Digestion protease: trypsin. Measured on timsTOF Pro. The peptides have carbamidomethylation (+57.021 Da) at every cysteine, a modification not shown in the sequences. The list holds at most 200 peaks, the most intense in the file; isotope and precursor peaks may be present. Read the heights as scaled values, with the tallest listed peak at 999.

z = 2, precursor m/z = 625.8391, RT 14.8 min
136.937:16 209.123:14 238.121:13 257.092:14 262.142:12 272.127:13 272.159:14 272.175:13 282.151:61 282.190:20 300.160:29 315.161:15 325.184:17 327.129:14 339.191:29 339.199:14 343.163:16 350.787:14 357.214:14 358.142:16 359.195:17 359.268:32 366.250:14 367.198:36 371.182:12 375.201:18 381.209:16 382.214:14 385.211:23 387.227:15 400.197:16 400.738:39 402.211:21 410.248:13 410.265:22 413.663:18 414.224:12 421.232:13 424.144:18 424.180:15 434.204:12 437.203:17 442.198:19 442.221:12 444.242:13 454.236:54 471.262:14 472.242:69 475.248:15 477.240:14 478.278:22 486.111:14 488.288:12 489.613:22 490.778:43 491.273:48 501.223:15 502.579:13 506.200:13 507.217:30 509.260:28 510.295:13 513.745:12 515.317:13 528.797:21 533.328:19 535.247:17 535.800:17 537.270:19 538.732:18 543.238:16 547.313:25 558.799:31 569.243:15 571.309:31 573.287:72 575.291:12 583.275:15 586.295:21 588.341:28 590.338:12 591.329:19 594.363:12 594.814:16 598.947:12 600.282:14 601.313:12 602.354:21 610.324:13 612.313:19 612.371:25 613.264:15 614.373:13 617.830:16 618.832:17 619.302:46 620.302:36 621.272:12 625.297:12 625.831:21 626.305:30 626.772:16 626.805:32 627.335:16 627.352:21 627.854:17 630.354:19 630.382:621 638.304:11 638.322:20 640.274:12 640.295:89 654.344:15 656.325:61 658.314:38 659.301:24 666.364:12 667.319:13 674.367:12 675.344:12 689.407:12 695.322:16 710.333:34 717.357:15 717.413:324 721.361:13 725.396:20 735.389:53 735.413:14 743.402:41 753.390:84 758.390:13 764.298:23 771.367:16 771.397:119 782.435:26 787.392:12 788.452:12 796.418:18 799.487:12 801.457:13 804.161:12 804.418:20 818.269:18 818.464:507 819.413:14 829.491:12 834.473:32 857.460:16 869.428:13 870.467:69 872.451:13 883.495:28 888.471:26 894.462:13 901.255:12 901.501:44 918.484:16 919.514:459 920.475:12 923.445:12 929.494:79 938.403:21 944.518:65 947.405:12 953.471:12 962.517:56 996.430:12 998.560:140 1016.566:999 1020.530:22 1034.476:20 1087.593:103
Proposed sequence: YAPTTSPSSIVK
Confidence: 99%
Modifications: none
Monoisotopic mass: 1249.6554 Da
Precursor error: +6.6 ppm
Intensity explained: 49%
Backbone bonds with an ion: 8 of 11
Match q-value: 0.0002
Residues the ladder does not order: I10-K12
Fragment assignments: y3 = 359.268; y5 = 533.328; y6 = 630.382; y7 = 717.413; y8 = 818.464; y9 = 919.514; y10 = 1016.566; y11 = 1087.593; y5-H2O = 515.317; y6-H2O = 612.371; y9-H2O = 901.501; y10-H2O = 998.560; y11-NH3++ = 535.800; precursor++ = 625.831; int. PSSI = 385.211; int. SSIV = 387.227